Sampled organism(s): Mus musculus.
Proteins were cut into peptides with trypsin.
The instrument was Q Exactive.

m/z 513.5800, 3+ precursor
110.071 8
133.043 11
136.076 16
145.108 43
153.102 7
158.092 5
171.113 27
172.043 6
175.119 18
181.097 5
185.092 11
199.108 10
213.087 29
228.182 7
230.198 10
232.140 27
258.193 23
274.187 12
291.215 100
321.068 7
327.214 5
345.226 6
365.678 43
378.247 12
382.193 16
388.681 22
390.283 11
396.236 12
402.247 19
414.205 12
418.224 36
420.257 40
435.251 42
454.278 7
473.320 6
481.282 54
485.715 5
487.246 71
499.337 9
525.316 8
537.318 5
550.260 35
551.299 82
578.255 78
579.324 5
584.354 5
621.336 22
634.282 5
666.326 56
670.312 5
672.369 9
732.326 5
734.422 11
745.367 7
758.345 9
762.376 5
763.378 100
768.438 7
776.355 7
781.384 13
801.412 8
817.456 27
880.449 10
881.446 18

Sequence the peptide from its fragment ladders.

In neutral form, the 3+ precursor at m/z 513.5800 has a mass of 1537.718 Da.

y series, reading in from the C-terminus, initial value water plus a proton (19.018):
y1 291.215: +272.197 = K(+144.10)
y2 420.257: +129.042 = E
y3 551.299: +131.042 = M
y4 666.326: +115.027 = D
y5 763.378: +97.052 = P
How far from the last y ion to MH+? 775.35 = an unread stretch

b ladder, starting at 1.007 for a proton, read from the N-terminus:
b1 258.193: +257.186 = L/I with the terminal +144.10
b2 418.224: +160.031 = C(+57.02)
b3 578.255: +160.031 = C(+57.02)
b5 776.355: +198.100 = tentatively P + T, order unknown

The steps fix [iTRAQ4plex]-LC[Carbamidomethyl]C[Carbamidomethyl]<198.100>PDMEK[iTRAQ4plex], where a mass stands for residues that they leave open. L = Leu or Ile.

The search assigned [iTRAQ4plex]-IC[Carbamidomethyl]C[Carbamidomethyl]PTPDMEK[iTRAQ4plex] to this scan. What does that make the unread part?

Gap 198.100 -> PT (198.100)
Whole peptide: calculated 1537.718 Da, measured 1537.718.

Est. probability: 99%
Fragment annotation:
133.04,Imm-C(cam)
145.11,intact tag
171.11,int(PT-CO)
181.10,int(PT-H2O)
185.09,int(PD-CO)
199.11,int(PT)
213.09,int(PD)
230.20,a1
258.19,b1
274.19,y1-NH3
291.22,y1
321.07,int(C[Carbamidomethyl]C[Carbamidomethyl])
382.19,y5++
402.25,y2-H2O
418.22,b2
420.26,y2
550.26,a3
551.30,y3
578.26,b3
666.33,y4
745.37,y5-H2O
758.35,b5-H2O
763.38,y5
776.36,b5